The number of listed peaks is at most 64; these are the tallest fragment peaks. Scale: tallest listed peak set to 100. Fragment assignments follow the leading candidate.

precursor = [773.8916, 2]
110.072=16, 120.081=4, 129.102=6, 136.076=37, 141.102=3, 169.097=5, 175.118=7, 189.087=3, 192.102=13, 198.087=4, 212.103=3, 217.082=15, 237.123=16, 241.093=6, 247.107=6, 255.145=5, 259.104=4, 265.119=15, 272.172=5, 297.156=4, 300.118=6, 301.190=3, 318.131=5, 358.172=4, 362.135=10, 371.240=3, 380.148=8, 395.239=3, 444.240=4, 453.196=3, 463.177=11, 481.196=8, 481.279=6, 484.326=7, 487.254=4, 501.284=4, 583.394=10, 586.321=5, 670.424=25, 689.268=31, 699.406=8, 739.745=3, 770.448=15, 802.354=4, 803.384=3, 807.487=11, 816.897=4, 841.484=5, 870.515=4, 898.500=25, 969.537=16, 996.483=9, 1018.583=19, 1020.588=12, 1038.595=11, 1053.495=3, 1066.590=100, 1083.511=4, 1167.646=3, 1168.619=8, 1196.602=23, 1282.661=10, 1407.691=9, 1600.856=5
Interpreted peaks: 301.190 = y3 +GPK | 487.254 = y5 +S(fo)A | 586.321 = y6 +V | 699.406 = y7 +L | 770.448 = y8 +A | 841.484 = y9 +A | 898.500 = y10 +G | 969.537 = y11 +A | 1066.590 = y12 +P | 1167.646 = y13 +T | 1282.661 = y14 +D | 265.119 = b2 +YT | 380.148 = b3 +D | 481.196 = b4 +T | 129.102 = y1-H2O | 247.107 = b2-H2O | 362.135 = b3-H2O | 463.177 = b4-H2O | 237.123 = a2 | 141.102 = int. PA-CO | 169.097 = int. PA | 189.087 = int. TD-CO | 217.082 = int. TD | 297.156 = int. PAGA | 300.118 = int. TDT-H2O | 318.131 = int. TDT | 481.279 = int. PAGAAL | 136.076 = imm(Y)
Best candidate: YTDTPAGAALVS(fo)AGPK (85%); or something unlisted (15%)
Modified residues: formylation on S12
Calculated mass: 1545.7675 Da
Share of listed intensity explained: 55%
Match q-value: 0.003
From protein: Phosphoenolpyruvate carboxykinase (ATP) (pckA, A0A330GI26)
Position in protein: 523-538
Organism: Enterobacter cloacae
Observed mass: 1545.769 Da
Residues the ladder does not order: Y1-T2, S12-A13, G14-K16

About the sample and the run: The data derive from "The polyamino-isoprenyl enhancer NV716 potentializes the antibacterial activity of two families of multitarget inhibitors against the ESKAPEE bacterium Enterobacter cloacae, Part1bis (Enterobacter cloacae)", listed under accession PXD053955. The sample was prepared from Enterobacter cloacae. Conditions of this sample: strain: ATCC 23355; material: cell lysate; extract: streptavidin enrichment of click-labelled proteins. Digestion enzyme: trypsin. The peptides were measured on Q Exactive Plus. The peak lists were processed by MaxQuant, which moves fragments of known charge to their 1+ m/z.